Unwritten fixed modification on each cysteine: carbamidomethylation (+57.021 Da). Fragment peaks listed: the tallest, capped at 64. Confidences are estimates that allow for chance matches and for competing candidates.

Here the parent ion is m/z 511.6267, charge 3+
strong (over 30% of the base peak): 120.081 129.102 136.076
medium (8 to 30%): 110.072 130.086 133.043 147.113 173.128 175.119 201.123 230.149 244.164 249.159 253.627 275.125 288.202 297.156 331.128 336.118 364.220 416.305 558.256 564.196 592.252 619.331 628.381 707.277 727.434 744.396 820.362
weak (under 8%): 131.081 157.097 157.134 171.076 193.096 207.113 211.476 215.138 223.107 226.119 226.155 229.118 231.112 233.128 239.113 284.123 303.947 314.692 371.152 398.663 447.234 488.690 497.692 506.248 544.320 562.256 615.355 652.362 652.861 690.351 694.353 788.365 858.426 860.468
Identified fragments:
y1 147.113
y7 727.434
y7++ 364.220
y12++ 652.362
b2 230.149
y1-H2O 129.102
y1-NH3 130.086
immonium Y 136.076
y12++ 13C 652.861
Call: TKGYDLKPDAIAIK
Certainty: tentative, 60%
Observed mass: 1531.858 Da

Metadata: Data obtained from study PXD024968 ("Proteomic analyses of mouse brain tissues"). The origin of the sample is Mus musculus. The study examines brain proteome changes in a creatine transporter (Slc6a8) knockout mouse model of creatine transporter deficiency and the effect of intranasal dodecyl creatine ester treatment. Label-free proteomics was done on cortex, hippocampus, cerebellum, brain stem and muscle from wild-type, vehicle-treated knockout and treated knockout mice (8 per group). This run set holds vehicle-treated knockout and wild-type mice. The proteins were cleaved with trypsin. For these measurements the instrument was Q Exactive HF and fragmentation was done by HCD.